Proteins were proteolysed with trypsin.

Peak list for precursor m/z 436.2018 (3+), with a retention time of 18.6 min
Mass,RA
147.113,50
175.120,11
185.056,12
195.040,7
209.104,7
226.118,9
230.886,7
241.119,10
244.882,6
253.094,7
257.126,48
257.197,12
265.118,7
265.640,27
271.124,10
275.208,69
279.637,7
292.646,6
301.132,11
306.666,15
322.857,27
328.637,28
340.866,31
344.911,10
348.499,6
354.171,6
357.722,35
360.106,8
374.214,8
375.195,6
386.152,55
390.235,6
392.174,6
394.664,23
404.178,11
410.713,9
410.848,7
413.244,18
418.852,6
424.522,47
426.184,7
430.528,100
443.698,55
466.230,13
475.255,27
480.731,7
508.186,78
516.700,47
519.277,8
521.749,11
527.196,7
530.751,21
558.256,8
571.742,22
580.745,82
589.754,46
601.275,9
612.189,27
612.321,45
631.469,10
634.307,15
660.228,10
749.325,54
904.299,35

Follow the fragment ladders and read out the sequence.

The precursor, m/z 436.2018 with charge state 3+, has neutral mass 1305.584 Da.

y ions in order from the C-terminus, measured from water plus a proton (19.018):
y1 147.113: +128.095 = K
y2 275.208: +128.095 = K
y3 390.235: +115.027 = D
y4 519.277: +129.042 = E
y5 634.307: +115.030 = D
y6 749.325: +115.018 = D
The gap from the last y ion to the whole peptide (MH+) is 557.27, which corresponds to an unread stretch

Combined: [557.27 Da]DDEDKK. These steps give only the mass of each gap.

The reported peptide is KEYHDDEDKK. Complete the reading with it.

The gap of 557.27 is KEYH, calculated 557.260.
Its calculated mass is 1305.584 Da, and the precursor gives 1305.584.

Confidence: confident
Identified fragments:
ion	m/z
y1	147.11
b2-NH3	241.12
internal HD	253.09
y2-H2O	257.20
b4-NH3++	271.12
y2	275.21
b4++	279.64
internal YH	301.13
b5-NH3++	328.64
internal DDE	360.11
b6-NH3++	386.15
y3	390.24
b6++	394.66
b3-NH3	404.18
prec-NH3+++	430.53
y7++	443.70
b8-NH3++	508.19
b8++	516.70
y4	519.28
b9-H2O++	571.74
b9++	580.75
y9++	589.75
y5	634.31
y6	749.33